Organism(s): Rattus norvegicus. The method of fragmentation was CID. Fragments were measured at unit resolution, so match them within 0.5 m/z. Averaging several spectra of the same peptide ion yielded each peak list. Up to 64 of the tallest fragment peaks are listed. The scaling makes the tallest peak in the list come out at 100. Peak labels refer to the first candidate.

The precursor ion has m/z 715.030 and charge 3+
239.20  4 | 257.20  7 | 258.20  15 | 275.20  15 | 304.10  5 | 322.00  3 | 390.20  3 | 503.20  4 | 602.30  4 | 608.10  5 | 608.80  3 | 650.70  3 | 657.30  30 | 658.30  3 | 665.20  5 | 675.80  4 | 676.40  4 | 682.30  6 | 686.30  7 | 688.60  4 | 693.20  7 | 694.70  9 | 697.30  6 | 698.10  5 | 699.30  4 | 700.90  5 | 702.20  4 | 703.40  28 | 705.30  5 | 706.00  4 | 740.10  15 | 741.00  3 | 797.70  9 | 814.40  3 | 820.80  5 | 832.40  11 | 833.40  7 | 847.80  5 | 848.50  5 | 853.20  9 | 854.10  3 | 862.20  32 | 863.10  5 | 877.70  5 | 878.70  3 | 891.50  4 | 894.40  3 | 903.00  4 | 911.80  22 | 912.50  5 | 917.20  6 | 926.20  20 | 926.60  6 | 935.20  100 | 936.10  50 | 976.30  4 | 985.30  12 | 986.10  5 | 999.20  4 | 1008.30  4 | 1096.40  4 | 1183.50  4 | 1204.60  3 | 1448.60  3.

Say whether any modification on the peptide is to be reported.
None to report.

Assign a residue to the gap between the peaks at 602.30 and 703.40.
Delta = 101.10; match: threonine (T) (residue mass 101.05).

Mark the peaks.
275.20 -> y2, 390.20 -> y3, 503.20 -> y4, 602.30 -> y5, 703.40 -> y6, 832.40 -> y7, 675.80 -> y12^2, 740.10 -> y13^2, 797.70 -> y14^2, 862.20 -> y15^2, 911.80 -> y16^2, 985.30 -> y17^2, 657.30 -> y17^3, 322.00 -> b3, 665.20 -> b6, 894.40 -> b8, 1096.40 -> b10, 1183.50 -> b11, 877.70 -> b16^2, 935.20 -> b17^2, 999.20 -> b18^2, 257.20 -> y2-18, 258.20 -> y2-17, 814.40 -> y7-18, 853.20 -> y15-18^2, 304.10 -> b3-18, 926.20 -> b17-18^2, 833.40 -> y7 M+1

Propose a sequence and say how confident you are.
* SSFVEDKTTTSKETVLDQK - confident, 99%

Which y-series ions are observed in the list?
y2, y3, y4, y5, y6, y7, y12, y13, y14, y15, y16 and y17.

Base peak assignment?
m/z 935.20 is assigned as b17^2, that is, the first 17 residues (SSFVEDKTTTSKETVLD), charge 2+.